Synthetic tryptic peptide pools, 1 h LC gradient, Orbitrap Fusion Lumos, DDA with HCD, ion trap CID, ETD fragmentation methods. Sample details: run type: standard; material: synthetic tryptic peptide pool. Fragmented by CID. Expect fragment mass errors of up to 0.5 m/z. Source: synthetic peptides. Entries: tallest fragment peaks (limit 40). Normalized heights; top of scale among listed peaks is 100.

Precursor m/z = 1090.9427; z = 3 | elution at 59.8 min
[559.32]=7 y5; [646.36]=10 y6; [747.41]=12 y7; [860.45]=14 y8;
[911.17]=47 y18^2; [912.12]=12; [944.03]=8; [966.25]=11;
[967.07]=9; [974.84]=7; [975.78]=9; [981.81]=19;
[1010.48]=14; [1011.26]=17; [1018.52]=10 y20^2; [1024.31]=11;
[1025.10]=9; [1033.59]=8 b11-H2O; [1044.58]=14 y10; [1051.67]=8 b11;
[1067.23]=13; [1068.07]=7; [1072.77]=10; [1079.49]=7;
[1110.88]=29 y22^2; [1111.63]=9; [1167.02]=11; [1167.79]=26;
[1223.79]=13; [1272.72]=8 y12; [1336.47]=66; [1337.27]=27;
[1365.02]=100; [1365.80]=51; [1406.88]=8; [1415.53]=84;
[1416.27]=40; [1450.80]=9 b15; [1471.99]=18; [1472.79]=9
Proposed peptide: LGALTGPQLLSLAQSPAGSHVLDAILTSPSVTR (90%)
Intensity explained: 22%
Cleavages seen: 9 of 32
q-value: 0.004
Cleavage: one end was not made by the enzyme
Order taken from the database: L1-S11, L12-A13, Q14-S15, P16-V21, L22-D23, A24-I25, P29-R33